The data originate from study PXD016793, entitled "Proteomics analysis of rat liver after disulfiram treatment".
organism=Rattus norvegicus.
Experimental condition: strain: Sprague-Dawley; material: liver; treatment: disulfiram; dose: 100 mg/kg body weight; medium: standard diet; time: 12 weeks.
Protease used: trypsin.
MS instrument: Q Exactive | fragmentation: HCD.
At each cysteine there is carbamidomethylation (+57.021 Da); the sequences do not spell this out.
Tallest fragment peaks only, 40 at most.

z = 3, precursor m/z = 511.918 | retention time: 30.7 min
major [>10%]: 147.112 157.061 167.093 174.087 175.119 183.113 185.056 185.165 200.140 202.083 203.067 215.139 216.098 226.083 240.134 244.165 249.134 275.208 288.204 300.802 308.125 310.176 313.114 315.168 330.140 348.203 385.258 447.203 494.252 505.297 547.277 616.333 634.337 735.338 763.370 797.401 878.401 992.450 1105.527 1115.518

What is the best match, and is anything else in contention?
* NSQVLNDEETEKK [99%]

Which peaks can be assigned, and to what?
147.112 is y1, 275.208 is y2, 505.297 is y4, 634.337 is y5, 763.370 is y6, 878.401 is y7, 992.450 is y8, 1105.527 is y9, 202.083 is b2, 330.140 is b3, 616.333 is y5-H2O, 185.056 is b2-NH3, 313.114 is b3-NH3, 174.087 is a2, 315.168 is SQV internal

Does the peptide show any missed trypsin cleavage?
Cleavage was missed after K12, for a total of 1.